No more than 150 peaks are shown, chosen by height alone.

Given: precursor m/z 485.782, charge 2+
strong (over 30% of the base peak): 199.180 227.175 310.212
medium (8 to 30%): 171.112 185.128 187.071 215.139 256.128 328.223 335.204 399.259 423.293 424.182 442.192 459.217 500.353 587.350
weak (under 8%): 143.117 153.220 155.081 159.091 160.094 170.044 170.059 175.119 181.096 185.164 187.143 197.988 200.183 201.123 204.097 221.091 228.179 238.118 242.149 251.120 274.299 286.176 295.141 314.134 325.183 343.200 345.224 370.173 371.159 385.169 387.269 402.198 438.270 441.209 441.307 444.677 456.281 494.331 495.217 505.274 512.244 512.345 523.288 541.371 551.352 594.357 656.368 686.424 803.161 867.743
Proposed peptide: IITLAGPTNA (99%)
Monoisotopic mass: 969.5495 Da
Explained intensity: 65%
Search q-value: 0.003
Source protein: Poly(rC)-binding protein 2 (PCBP2, Q15366)
Location: 58-67
Measured neutral mass: 969.549 Da
Order not shown by the fragments: P7-T8, N9-A10
Matched peaks: GP internal = 155.081, LA internal = 185.128, y2-NH3 = 187.071, IT-CO internal = 187.143, a2 = 199.180, a2 13C = 200.183, y2 = 204.097, IT internal = 215.139, b2 = 227.175, b2 13C = 228.179, GPT-H2O internal = 238.118, LAG internal = 242.149, GPT internal = 256.128, TLA internal = 286.176, b3-H2O = 310.212, b3 = 328.223, TLAG internal = 343.200, GPTN internal = 370.173, y4-NH3 = 385.169, ITLA internal = 399.259, y4 = 402.198, b4-H2O = 423.293, y5-H2O = 441.209, b4 = 441.307, y5-NH3 = 442.192, y5 = 459.217, b5-H2O = 494.331, y6-H2O = 512.244, b5 = 512.345, b6-H2O = 551.352

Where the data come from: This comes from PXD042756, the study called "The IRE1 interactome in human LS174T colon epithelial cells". organism=Homo sapiens. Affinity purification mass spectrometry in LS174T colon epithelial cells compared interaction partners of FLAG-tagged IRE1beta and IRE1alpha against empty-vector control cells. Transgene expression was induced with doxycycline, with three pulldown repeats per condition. The sample: strain: LS174T; material: colon epithelial cell line. The peptides result from digestion with trypsin. Source instrument: Q Exactive. Multiply charged fragments may be listed at their singly charged m/z, since the data were charge-deconvoluted.